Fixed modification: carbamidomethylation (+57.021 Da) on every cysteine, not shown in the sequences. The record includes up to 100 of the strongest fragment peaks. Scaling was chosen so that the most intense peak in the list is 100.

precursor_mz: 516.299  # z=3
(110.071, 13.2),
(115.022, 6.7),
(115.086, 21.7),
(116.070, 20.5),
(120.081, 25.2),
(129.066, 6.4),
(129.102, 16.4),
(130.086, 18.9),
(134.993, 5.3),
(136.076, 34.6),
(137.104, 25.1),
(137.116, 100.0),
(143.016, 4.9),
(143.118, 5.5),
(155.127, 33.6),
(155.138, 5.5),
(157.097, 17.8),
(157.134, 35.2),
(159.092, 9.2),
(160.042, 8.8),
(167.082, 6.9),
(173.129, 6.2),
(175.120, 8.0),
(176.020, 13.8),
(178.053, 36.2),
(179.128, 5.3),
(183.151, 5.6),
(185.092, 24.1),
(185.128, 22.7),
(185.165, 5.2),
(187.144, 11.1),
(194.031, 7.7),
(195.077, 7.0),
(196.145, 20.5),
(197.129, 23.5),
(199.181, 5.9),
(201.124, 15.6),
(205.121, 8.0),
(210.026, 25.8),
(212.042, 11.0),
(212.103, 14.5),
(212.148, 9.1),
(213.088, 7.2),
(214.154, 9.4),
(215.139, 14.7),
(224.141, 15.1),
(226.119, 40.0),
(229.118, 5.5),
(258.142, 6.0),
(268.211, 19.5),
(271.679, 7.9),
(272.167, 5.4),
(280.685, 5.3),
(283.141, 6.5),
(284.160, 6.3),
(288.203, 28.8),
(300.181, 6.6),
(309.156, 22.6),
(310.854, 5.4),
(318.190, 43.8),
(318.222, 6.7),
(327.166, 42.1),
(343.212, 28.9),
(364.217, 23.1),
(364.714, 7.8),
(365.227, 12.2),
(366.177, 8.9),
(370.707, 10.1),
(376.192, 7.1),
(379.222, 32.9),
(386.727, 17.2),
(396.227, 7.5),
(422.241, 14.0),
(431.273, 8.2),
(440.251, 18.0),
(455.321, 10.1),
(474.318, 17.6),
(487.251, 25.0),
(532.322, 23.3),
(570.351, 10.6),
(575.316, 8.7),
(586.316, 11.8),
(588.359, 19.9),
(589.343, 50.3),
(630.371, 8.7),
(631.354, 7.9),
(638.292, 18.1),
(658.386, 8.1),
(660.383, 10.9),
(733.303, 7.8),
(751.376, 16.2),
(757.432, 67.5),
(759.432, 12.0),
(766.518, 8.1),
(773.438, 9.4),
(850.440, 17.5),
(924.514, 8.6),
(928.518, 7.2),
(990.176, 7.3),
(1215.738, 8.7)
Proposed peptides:
* QIK(+8.01)LDPSPQTIYK(+8.01): 99%
Monoisotopic mass: 1545.8737 Da
Cleavages seen: 6 of 12
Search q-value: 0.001
Source protein: Eukaryotic translation initiation factor 4 gamma 2 (EIF4G2, P78344)
Order taken from the database: Q1-S7
Fragment annotation: 155.127 (y1+) | 318.190 (y2+) | 431.273 (y3+) | 532.322 (y4+) | 660.383 (y5+) | 757.432 (y6+) | 379.222 (y6++) | 137.116 (y1-H2O+) | 300.181 (y2-H2O+) | 370.707 (y6-NH3++) | 224.141 (b2-H2O+) | 474.318 (b4-NH3+) | 588.359 (b5-H2O+) | 589.343 (b5-NH3+) | 343.212 (b6-H2O++) | 773.438 (b7-NH3+) | 386.727 (b7-H2O++) | 214.154 (a2+) | 309.156 (PQT-H2O internal) | 327.166 (PQT internal) | 365.227 (K(+8.01)LD internal) | 440.251 (PQTI internal) | 136.076 (immonium Y)

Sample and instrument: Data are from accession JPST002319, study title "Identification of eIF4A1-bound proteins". The sample comes from Homo sapiens. Experimental condition: strain: HEK293; material: cells; extract: streptavidin pulldown; silac mix: light naive cells vs heavy SBP-tagged eIF4A1-expressing cells. Protease for the digest: trypsin. Acquisition instrument: Q Exactive.